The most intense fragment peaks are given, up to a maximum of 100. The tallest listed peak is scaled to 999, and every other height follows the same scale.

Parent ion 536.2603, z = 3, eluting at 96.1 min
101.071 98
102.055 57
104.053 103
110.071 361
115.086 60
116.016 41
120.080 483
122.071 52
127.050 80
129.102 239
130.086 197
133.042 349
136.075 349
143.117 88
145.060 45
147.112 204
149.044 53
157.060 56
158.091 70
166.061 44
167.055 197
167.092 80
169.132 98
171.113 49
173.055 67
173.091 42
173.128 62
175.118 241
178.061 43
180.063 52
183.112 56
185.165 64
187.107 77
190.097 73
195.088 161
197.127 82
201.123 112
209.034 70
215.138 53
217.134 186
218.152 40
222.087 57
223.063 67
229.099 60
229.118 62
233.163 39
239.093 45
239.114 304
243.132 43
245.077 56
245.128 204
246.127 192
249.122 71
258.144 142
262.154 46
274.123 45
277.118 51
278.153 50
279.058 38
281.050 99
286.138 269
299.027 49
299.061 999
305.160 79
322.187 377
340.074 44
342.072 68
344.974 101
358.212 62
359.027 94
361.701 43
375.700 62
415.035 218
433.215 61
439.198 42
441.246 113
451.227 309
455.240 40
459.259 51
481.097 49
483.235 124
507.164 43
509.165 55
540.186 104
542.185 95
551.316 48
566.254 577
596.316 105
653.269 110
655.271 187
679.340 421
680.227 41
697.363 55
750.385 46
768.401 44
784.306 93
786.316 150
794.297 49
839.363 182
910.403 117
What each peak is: y1 +R (175.118), y2 +F (322.187), y3 +E (451.227), y4 +D (566.254), y5 +I (679.340), y6 +C[Carbamidomethyl] (839.363), y7 +A (910.403), b2 +TH (239.114), b4 +PF (483.235), b5 +L (596.316), b6 +T (697.363), b7 +A (768.401), y1-NH3 (158.091), y2-NH3 (305.160), y3-H2O (433.215), b7-H2O (750.385), b7-H2O++ (375.700), a4 (455.240), internal PFL (358.212), internal PFLT (459.259), Imm-E (102.055), Imm-H (110.071), Imm-F (120.080), Imm-C(cam) (133.042)
Assignment: THPFLTAC[Carbamidomethyl]IDEFR
ID confidence: confident
Mods: carbamidomethylation on C8
Precursor mass error: -1.2 ppm
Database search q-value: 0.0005
Neutral mass: 1605.759 Da
Residues whose order the peaks leave open: T1-H2, P3-F4

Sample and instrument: The enzyme used for digestion was trypsin. Data were collected with HCD fragmentation on Q Exactive.